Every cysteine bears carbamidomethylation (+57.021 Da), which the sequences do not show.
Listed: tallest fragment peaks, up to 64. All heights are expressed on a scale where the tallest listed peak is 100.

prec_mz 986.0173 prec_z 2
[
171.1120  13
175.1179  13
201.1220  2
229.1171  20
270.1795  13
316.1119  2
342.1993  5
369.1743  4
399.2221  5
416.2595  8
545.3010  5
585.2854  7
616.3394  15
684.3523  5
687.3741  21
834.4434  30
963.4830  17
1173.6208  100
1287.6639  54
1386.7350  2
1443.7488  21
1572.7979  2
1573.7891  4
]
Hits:
1. GLVEEGVNPLEFAAEQLR	99%
Elemental formula: C87H139N23O29 | Calculated monoisotopic mass: 1970.0109 Da | Share of listed intensity explained: 98% | Bond coverage: 14 of 17 | Neutral mass: 1970.020 Da
Annotation:
175.1179 → y1
416.2595 → y3
545.3010 → y4
616.3394 → y5
687.3741 → y6
834.4434 → y7
963.4830 → y8
1173.6208 → y10
1287.6639 → y11
1386.7350 → y12
1443.7488 → y13
1572.7979 → y14
171.1120 → b2
270.1795 → b3
399.2221 → b4
585.2854 → b6
684.3523 → b7
201.1220 → internal-VE-CO
229.1171 → internal-VE
316.1119 → internal-EEG
342.1993 → internal-LVE

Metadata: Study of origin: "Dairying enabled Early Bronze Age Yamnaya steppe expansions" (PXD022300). Recorded for this sample: organism: Homo sapiens; material: dental calculus (ancient). The proteins underwent trypsin digestion. Recorded on Q Exactive HF.